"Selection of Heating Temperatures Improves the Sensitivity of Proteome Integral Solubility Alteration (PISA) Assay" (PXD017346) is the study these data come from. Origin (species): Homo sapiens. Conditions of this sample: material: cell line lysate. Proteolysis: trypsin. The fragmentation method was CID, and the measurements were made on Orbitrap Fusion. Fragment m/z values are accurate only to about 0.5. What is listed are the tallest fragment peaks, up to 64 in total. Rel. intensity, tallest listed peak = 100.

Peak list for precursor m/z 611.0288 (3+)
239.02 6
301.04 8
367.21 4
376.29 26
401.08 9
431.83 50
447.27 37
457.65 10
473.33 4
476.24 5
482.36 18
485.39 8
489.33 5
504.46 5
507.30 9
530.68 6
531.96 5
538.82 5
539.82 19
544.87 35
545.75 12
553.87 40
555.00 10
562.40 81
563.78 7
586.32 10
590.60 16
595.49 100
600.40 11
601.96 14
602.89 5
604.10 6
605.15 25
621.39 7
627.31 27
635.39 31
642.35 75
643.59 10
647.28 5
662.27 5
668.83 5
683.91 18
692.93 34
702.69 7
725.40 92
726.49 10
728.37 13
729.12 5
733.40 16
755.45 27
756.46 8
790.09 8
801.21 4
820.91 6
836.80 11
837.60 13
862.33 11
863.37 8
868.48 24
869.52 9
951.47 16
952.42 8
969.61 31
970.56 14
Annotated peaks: y1 = 376.29, y2 = 447.27, y3 = 562.40, y4 = 725.40, y5 = 862.33, y5(2+) = 431.83, y6(2+) = 482.36, y7(2+) = 538.82, y8(2+) = 595.49, b1 = 301.04, b4 = 642.35, b5 = 755.45, b6 = 868.48, b7 = 969.61, b7(2+) = 485.39, b8(2+) = 553.87, b9(2+) = 635.39, b10(2+) = 692.93, b11(2+) = 728.37, y8-H2O(2+) = 586.32, b7-H2O(2+) = 476.24, b8-H2O(2+) = 544.87, b10-H2O(2+) = 683.91, parent-H2O(3+) = 605.15, y4 isotope = 726.49, b5 isotope = 756.46, y5 isotope = 863.37, b6 isotope = 869.52, b7 isotope = 970.56
Possible peptides:
- [TMT6plex]-AIIDILTHYDAK[TMT6plex] - 0.99
Mods: a TMT 6/10/11-plex tag on the N-terminus and a TMT 6/10/11-plex tag on K12 | Chemical formula: C79[13C]8H141N17[15N]2O23 | Calculated mass: 1830.0657 Da | Precursor error: -0.6 ppm | Share of listed intensity explained: 73% | Backbone bonds with an ion: 9 of 11 | Source protein: Phosphatidylinositol 5-phosphate 4-kinase type-2 alpha (PIP4K2A, P48426) | Residues: 356-367 | Protein's organism: Homo sapiens | Observed mass: 1830.065 Da | Termini: one end was not made by the enzyme | Order not shown by the fragments: I2-D4